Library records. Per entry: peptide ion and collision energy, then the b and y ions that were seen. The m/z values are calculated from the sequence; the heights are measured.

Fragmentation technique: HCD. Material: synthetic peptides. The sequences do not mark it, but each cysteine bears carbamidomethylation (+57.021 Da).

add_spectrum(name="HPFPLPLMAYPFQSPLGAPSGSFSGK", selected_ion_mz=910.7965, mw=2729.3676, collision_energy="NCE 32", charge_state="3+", ions=[(147.1128,60,"y1"),(204.1343,60,"y2"),(235.1190,140,"b2"),(291.1663,130,"y3"),(345.1921,80,"b6^2"),(382.1874,50,"b3"),(401.7342,40,"b7^2"),(438.2347,80,"y4"),(467.2544,80,"b8^2"),(502.7729,60,"b9^2"),(525.2667,60,"y5"),(552.7878,100,"y12^2"),(582.2882,70,"y6"),(592.3242,90,"b5"),(596.3038,50,"y13^2"),(669.3203,50,"y7"),(766.3730,999,"y8"),(782.3937,50,"y16^2"),(802.4610,230,"b7"),(837.4101,140,"y9"),(894.4316,450,"y10"),(933.5015,140,"b8"),(1004.5386,350,"b9"),(1007.5156,110,"y11"),(1104.5684,569,"y12"),(1167.6019,639,"b10"),(1191.6005,230,"y13"),(1411.7231,70,"b12"),(1466.7274,30,"y15"),(1563.7802,110,"y16"),(1626.8137,50,"b14")])

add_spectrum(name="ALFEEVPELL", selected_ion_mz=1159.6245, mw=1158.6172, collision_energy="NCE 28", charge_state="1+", ions=[(185.1284,30,"b2"),(245.1860,60,"y2"),(332.1969,70,"b3"),(374.2286,20,"y3"),(461.2395,150,"b4"),(471.2813,999,"y4"),(570.3497,100,"y5"),(590.2820,549,"b5"),(689.3505,320,"b6"),(786.4033,20,"b7"),(915.4458,30,"b8"),(1028.5299,50,"b9")])

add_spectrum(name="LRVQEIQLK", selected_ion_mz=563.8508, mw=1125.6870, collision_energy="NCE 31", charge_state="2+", ions=[(147.1128,460,"y1"),(260.1969,390,"y2"),(270.1924,50,"b2"),(313.6847,70,"b5^2"),(369.2609,30,"b3"),(370.2267,120,"b6^2"),(388.2554,90,"y3"),(434.2560,110,"b7^2"),(490.7980,10,"b8^2"),(497.3195,80,"b4"),(501.3395,90,"y4"),(626.3621,609,"b5"),(630.3821,30,"y5"),(739.4461,539,"b6"),(758.4407,30,"y6"),(857.5091,80,"y7"),(867.5047,999,"b7"),(980.5887,410,"b8")])